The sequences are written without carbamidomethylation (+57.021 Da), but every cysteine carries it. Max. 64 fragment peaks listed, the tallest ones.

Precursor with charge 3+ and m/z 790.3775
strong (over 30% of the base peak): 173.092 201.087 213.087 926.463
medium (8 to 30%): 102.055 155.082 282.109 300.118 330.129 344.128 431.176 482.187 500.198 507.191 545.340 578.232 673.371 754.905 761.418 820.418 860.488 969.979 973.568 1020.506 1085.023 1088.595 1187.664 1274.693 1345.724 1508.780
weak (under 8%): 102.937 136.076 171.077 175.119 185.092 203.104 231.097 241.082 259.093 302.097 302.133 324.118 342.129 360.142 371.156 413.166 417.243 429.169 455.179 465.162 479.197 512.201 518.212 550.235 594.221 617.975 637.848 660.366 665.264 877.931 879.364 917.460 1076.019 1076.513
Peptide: AEETSPDMYASVDLVTDKLER, very strong
Mods: none
Formula: C100H161N25O39S
Intensity explained: 90%
Bonds covered: 18 of 20
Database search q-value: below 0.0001
Source protein: Ribosome hibernation promoting factor (hpf, A0A3Q8C8Y2)
Protein's organism: Liquorilactobacillus hordei
Neutral mass: 2368.111 Da
Residues whose order the peaks leave open: A1-E2, L19-E20
Interpreted peaks:
- 102.06: imm(E)
- 136.08: imm(Y)
- 173.09: a(2)
- 175.12: y(1)
- 185.09: internal-SP
- 201.09: b(2)
- 203.10: internal-ET-CO
- 213.09: internal-PD
- 231.10: internal-ET
- 241.08: internal-EE-H2O
- 259.09: internal-EE
- 282.11: internal-SPD-H2O
- 300.12: internal-SPD
- 302.13: a(3)
- 330.13: b(3)
- 342.13: internal-EET-H2O
- 344.13: internal-PDM
- 360.14: internal-EET
- 413.17: b(4)-H2O
- 417.24: y(3)
- 431.18: b(4)
- 500.20: b(5)-H2O
- 507.19: internal-PDMY
- 518.21: b(5)
- 545.34: y(4)
- 578.23: internal-PDMYA
- 637.85: y(11) 2+
- 660.37: y(5)
- 665.26: internal-PDMYAS
- 673.37: y(12) 2+
- 754.91: y(13) 2+
- 761.42: y(6)
- 820.42: y(14) 2+
- 860.49: y(7)
- 877.93: y(15) 2+
- 917.46: y(16)-H2O 2+
- 926.46: y(16) 2+
- 969.98: y(17) 2+
- 973.57: y(8)
- 1020.51: y(18) 2+
- 1076.02: y(19)-H2O 2+
- 1076.51: y(19)-NH3 2+
- 1085.02: y(19) 2+
- 1088.60: y(9)
- 1187.66: y(10)
- 1274.69: y(11)
- 1345.72: y(12)
- 1508.78: y(13)

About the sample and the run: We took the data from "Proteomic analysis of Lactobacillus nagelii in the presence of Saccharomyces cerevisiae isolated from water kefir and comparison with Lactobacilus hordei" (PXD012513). Recorded for this sample: organism: Liquorilactobacillus hordei; strain: TMW 1.1822; material: whole culture cells; treatment: none (single culture); time: 10 hour; medium: water kefir medium. The proteins underwent trypsin digestion. Precursors were fragmented using HCD; instrument: Q Exactive HF.